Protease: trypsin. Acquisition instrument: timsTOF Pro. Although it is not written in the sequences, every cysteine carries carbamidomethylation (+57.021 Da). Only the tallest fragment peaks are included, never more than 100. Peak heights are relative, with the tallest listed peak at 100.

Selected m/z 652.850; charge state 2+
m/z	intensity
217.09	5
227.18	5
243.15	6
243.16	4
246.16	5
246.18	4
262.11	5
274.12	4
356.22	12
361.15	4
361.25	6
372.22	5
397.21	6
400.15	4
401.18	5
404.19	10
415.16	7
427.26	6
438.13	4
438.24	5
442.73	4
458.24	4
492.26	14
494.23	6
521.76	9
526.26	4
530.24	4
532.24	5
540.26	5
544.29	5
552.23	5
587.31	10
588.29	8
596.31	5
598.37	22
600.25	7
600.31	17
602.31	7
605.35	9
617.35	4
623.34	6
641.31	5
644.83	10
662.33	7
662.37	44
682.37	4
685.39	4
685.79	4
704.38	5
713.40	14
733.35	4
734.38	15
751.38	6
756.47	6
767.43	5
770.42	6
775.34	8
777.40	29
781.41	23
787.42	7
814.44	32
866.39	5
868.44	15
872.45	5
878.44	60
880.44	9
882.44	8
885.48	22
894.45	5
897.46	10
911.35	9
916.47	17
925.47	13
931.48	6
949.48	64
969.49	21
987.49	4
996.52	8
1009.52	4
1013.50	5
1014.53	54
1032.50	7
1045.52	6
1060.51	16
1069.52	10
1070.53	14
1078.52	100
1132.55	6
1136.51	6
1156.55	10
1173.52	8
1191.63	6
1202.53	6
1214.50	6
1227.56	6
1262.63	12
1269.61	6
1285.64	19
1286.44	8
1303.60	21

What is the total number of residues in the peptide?
The peptide has 12 residues.

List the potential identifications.
- IIEATDGIM[+15.9949]VAR, probability 99%

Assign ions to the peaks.
246.16 y2 | 492.26 y4 | 605.35 y5 | 662.37 y6 | 777.40 y7 | 878.44 y8 | 949.48 y9 | 1078.52 y10 | 596.31 y11^2 | 227.18 b2 | 356.22 b3 | 427.26 b4 | 598.37 y6-CH4SO | 713.40 y7-CH4SO | 885.48 y9-CH4SO | 931.48 y9-H2O | 1014.53 y10-CH4SO | 1060.51 y10-H2O | 587.31 y11-H2O^2

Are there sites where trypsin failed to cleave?
No missed cleavages.

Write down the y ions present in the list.
y2, y4, y5, y6, y7, y8, y9, y10 and y11.

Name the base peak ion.
It is y10 at m/z 1078.52: the last 10 residues (EATDGIMVAR), charge 1+.